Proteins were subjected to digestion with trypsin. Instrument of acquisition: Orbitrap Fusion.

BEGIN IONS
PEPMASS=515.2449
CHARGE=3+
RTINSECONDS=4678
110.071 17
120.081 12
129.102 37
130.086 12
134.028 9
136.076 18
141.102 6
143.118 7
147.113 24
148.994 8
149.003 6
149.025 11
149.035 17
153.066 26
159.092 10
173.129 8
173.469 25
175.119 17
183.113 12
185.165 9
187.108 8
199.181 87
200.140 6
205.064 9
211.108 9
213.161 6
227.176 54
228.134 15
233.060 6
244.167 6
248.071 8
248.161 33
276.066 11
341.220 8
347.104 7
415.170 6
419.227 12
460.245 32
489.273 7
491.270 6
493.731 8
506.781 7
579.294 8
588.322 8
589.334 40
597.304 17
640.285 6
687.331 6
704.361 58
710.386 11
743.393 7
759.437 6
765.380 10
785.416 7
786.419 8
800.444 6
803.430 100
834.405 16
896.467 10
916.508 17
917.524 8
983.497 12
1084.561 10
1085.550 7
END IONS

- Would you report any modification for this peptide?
  Yes. Present: carboxymethylation on C3.

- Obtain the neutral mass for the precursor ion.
  It is 1542.713 Da, since (m/z − 1.00728) × 3 gives that value.

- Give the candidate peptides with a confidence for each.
  1. INC[Carboxymethyl]ATSWIHPDTK, 0.99

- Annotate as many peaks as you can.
  129.102 (y1-H2O), 248.161 (y2), 460.245 (y4), 147.113 (y1), 110.071 (Imm-H), 597.304 (y5), 228.134 (b2), 983.497 (y8), 130.086 (y1-NH3), 710.386 (y6), 896.467 (y7), 1084.561 (y9), 159.092 (Imm-W), 211.108 (b2-NH3), 579.294 (y5-H2O), 347.104 (internal-NC[Carboxymethyl]A), 200.140 (a2), 640.285 (b11-NH3^2+)
Apparently also in the isolation window: LLVDGLGNTK/2 at m/z 515.30, with 227.176 (b2), 419.227 (y4), 589.334 (y6), 704.361 (y7), 803.430 (y8), 916.508 (y9)